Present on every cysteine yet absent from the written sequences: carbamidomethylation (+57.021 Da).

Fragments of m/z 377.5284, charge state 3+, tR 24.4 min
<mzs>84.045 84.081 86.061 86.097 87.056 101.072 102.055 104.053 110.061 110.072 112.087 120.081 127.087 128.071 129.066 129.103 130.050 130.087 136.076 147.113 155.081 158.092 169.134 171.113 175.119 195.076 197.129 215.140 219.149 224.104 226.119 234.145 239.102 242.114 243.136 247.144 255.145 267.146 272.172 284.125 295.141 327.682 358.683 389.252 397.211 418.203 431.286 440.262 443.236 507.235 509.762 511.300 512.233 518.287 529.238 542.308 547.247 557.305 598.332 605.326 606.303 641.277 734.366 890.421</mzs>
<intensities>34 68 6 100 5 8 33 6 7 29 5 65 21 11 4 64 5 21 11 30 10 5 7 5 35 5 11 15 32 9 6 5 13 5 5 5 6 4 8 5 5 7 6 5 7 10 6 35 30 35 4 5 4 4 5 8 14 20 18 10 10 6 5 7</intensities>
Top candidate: (+26.02)-QELESENKK (leaning)
Precursor neutral mass: 1129.563 Da
Interpreted peaks: 84.045 is imm(E-H2O); 84.081 is imm(K-NH3); 86.097 is imm(L/I); 87.056 is imm(N); 101.072 is imm(Q); 102.055 is imm(E); 127.087 is a1; 129.103 is y1-H2O; 130.087 is y1-NH3; 147.113 is y1; 155.081 is b1; 284.125 is b2; 358.683 is y6-H2O(2+); 389.252 is y3; 397.211 is b3; 518.287 is y4; 605.326 is y5; 734.366 is y6

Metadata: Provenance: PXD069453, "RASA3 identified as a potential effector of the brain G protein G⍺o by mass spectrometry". The sample under study is from Mus musculus. The study asks whether activated Gαo directly binds effector proteins in the brain. Gαo complexes were immunopurified from mouse brain lysates pretreated with GDP or GTPγS, with control IgG immunoprecipitations as negative controls, in triplicate, and analysed by LC-MS/MS to find proteins enriched with active Gαo. Experimental condition: material: whole brain lysate immunoprecipitate; treatment: anti-Gαo IP, GDP; dose: 100 µM nucleotide; extract: gel plug in-gel tryptic digest. Proteolysis: trypsin. The spectra come from Q Exactive Plus, and fragmentation was by HCD.